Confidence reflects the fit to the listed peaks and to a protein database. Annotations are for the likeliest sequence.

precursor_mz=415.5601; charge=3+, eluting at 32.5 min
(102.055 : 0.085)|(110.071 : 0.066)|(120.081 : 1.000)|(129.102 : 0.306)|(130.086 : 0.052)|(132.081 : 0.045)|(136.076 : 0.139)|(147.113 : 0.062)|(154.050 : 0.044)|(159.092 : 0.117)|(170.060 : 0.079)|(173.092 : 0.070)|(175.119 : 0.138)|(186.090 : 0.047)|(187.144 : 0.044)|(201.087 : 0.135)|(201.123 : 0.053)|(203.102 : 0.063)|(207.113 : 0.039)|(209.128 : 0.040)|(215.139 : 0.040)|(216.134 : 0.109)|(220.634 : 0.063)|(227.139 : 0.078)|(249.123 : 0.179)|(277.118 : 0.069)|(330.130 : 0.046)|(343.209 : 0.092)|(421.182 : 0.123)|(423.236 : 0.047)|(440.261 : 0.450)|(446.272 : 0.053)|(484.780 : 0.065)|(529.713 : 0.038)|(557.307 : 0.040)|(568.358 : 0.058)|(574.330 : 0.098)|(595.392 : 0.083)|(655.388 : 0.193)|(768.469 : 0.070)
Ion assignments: 175.119 (y1 +R); 343.209 (y3 +PA); 440.261 (y4 +P); 220.634 (y4 2+); 568.358 (y5 +K); 655.388 (y6 +S); 768.469 (y7 +I); 484.780 (y9 2+ +AE); 277.118 (b2 +FE); 423.236 (y4-NH3); 249.123 (a2); 173.092 (int. EA-CO); 201.087 (int. EA); 201.123 (int. IS); 216.134 (int. SK); 330.130 (int. EAE); 102.055 (imm. E); 120.081 (imm. F)
Call: FEAEISKPPAR, probability 99%
Calculated mass: 1243.6561 Da
Mass error: +1.9 ppm
Explained intensity: 63%
Bonds covered: 7 of 10
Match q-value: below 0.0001
Taxon: Drosophila melanogaster
Precursor neutral mass: 1243.658 Da
Residues the ladder does not order: F1-E2, A3-E4, P9-A10

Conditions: The sample material stems from Drosophila melanogaster. The sample was digested using trypsin. Fragmentation: HCD; instrument: Q Exactive.